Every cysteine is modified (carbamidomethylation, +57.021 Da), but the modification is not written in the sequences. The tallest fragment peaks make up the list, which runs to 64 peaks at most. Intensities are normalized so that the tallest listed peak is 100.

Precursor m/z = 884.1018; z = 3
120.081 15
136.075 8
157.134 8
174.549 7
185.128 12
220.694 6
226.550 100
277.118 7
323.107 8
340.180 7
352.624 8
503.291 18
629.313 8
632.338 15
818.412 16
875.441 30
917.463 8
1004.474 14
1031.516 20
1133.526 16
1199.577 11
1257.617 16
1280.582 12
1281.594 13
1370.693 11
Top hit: LAAAVAHPGENPELFEEGWEGALSR
Estimated probability: 90%
Could also be: none
PTMs: none | Elemental formula: C118H176N32O38 | Calculated monoisotopic mass: 2649.2823 Da | Bonds covered: 10 of 24 | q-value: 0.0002
Fragment matches:
503.291 y5
632.338 y6 +E
818.412 y7 +W
875.441 y8 +G
1004.474 y9 +E
1133.526 y10 +E
1280.582 y11 +F
185.128 b2 +LA
1031.516 b11
1257.617 b13 +PE
629.313 b13++
1370.693 b14 +L
157.134 a2
277.118 internal FE
120.081 imm. F
1281.594 y11 isotope

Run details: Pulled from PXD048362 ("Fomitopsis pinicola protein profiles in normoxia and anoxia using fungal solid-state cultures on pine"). This sample is of Fomitopsis pinicola origin. The proteins underwent trypsin digestion. Instrument: Orbitrap Exploris 480.